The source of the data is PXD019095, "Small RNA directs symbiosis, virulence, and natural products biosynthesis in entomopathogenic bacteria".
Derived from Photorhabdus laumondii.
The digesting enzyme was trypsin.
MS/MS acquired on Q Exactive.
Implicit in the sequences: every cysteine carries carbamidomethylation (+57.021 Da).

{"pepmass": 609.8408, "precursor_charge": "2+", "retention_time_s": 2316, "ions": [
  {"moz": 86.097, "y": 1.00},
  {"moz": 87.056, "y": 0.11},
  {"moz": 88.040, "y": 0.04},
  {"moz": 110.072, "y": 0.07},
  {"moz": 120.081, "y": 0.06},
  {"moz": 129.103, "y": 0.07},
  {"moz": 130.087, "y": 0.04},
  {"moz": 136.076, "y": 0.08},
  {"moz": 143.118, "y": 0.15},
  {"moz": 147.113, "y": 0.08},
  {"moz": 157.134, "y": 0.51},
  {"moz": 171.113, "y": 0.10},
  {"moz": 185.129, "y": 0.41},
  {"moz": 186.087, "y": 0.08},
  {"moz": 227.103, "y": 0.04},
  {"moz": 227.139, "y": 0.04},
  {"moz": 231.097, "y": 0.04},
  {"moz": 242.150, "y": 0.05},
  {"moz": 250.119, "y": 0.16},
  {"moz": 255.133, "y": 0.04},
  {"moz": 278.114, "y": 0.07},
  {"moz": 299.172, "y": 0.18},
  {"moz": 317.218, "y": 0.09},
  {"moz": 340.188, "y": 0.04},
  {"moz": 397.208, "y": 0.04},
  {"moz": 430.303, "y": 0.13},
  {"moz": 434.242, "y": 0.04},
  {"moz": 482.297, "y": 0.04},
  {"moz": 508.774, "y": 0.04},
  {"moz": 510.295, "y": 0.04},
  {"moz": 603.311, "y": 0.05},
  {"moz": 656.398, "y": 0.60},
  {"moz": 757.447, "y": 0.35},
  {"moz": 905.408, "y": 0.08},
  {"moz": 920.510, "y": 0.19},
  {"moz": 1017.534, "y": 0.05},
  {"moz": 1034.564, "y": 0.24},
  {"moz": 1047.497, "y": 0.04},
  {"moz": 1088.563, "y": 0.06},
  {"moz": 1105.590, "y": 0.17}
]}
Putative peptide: IANYTPELGLK 99%
Mods: none
Molecular formula: C56H91N13O17
Precursor error: +1.2 ppm
Share of listed intensity explained: 85%
Backbone bonds with an ion: 8 of 10
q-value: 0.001
Organism: Photorhabdus laumondii
Precursor neutral mass: 1217.667 Da
Residues the ladder does not order: P6-E7, G9-L10
Peak assignments:
147.113 y1
317.218 y3
430.303 y4
656.398 y6
757.447 y7
920.510 y8
1105.590 y10
185.129 b2
299.172 b3
129.103 y1-H2O
130.087 y1-NH3
1017.534 y9-NH3
508.774 y9-H2O++
1088.563 y10-NH3
157.134 a2
143.118 LG-CO internal
171.113 LG internal
186.087 AN internal
227.103 PE internal
250.119 NY-CO internal
278.114 NY internal
340.188 PEL internal
397.208 PELG internal
510.295 PELGL internal
86.097 Imm-L/I
87.056 Imm-N
136.076 Imm-Y